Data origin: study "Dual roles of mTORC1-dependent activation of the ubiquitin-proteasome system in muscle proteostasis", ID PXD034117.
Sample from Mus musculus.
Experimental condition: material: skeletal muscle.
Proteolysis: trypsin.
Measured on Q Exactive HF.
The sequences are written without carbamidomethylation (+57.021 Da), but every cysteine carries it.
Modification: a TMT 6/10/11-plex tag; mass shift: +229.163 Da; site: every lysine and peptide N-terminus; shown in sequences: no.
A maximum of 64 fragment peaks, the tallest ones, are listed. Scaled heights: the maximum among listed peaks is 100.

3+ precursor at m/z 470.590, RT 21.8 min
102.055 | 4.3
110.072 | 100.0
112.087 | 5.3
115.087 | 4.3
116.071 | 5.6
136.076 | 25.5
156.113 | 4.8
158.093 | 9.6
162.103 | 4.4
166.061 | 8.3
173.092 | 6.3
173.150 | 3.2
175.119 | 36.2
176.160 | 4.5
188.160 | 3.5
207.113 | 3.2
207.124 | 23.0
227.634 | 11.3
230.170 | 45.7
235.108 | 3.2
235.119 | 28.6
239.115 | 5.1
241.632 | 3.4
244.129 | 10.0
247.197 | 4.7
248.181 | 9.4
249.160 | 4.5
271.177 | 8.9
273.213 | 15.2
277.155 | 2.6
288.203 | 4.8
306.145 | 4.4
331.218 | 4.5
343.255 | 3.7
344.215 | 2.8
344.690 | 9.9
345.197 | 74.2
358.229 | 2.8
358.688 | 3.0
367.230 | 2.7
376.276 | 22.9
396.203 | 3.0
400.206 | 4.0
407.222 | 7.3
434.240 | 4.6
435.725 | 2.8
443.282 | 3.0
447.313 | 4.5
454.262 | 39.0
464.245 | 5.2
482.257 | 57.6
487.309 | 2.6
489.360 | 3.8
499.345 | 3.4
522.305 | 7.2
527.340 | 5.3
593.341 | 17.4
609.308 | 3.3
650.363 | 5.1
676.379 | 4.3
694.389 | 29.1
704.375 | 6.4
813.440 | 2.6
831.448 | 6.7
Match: DHPHTAAYLR (confidence 0.99)
Elemental formula: C60[13C]4H97N18[15N]O17 | Calculated mass: 1408.7414 Da | Bonds covered: 8 of 9 | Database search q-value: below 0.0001 | Protein match: Putative peptidyl-tRNA hydrolase PTRHD1 (Ptrhd1, D3Z4S3) | Organism: Mus musculus | Measured neutral mass: 1408.748 Da
Peak assignments:
immonium H: 110.072
immonium R-NH3: 112.087
immonium Y: 136.076
y1-NH3: 158.093
int. TA: 173.092
y1: 175.119
int. AY-CO: 207.113
int. HP-CO: 207.124
intact tag: 230.170
int. AY: 235.108
int. HP: 235.119
int. HT: 239.115
b2^2: 241.632
int. TAA: 244.129
int. YL-CO: 249.160
y2-NH3: 271.177
int. YL: 277.155
y2: 288.203
int. AAY: 306.145
b1: 345.197
b4^2: 358.688
b5-H2O^2: 400.206
y7-H2O^2: 407.222
y3-NH3: 434.240
b6-H2O^2: 435.725
a2: 454.262
b2-H2O: 464.245
b2: 482.257
y4: 522.305
y5: 593.341
y6-H2O: 676.379
y6: 694.389
y7-H2O: 813.440
y7: 831.448